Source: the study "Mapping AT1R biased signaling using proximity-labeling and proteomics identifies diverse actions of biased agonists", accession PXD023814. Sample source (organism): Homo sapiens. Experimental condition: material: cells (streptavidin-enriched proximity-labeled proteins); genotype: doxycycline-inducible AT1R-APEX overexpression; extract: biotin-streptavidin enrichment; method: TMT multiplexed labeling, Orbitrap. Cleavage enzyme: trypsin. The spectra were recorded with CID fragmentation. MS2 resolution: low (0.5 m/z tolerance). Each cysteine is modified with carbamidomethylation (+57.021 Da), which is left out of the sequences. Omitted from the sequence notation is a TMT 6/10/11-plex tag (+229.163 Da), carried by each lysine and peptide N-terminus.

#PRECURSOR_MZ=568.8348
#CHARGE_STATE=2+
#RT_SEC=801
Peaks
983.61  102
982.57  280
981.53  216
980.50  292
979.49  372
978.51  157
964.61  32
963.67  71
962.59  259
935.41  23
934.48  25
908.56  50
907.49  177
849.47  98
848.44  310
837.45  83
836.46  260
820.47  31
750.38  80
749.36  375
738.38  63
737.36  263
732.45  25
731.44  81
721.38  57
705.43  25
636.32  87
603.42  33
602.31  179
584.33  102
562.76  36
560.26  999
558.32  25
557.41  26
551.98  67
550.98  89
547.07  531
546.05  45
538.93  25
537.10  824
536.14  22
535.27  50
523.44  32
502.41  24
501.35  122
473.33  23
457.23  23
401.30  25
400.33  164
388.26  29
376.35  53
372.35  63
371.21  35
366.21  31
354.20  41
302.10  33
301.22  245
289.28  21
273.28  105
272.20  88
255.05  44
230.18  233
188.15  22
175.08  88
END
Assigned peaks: y1 at 175.08 | y2 at 289.28 | y3 at 388.26 | y4 at 535.27 | y5 at 636.32 | y6 at 737.36 | y7 at 836.46 | b1 at 301.22 | b2 at 400.33 | b3 at 501.35 | b4 at 602.31 | b5 at 749.36 | b6 at 848.44 | b7 at 962.59 | y2-NH3 at 272.20 | y3-NH3 at 371.21 | b4-H2O at 584.33 | b5-H2O at 731.44 | a1 at 273.28 | a2 at 372.35 | a3 at 473.33 | a5 at 721.38 | a6 at 820.47 | precursor-H2O++ at 560.26 | b2 isotope at 401.30 | b3 isotope at 502.41 | y4 isotope at 536.14 | b4 isotope at 603.42 | b5-H2O isotope at 732.45 | y6 isotope at 738.38 | b5 isotope at 750.38 | y7 isotope at 837.45 | b6 isotope at 849.47 | b7 isotope at 963.67
Top candidate: AVTTFVNR
Certainty: secure
Not ruled out: nothing close
Mods: only the fixed ones
Elemental formula: C48[13C]4H86N13[15N]O14
Calculated mass: 1135.6552 Da
Precursor mass error: -0.2 ppm
Matched intensity: 54%
Bond coverage: 7 of 7
Order not shown by the fragments: none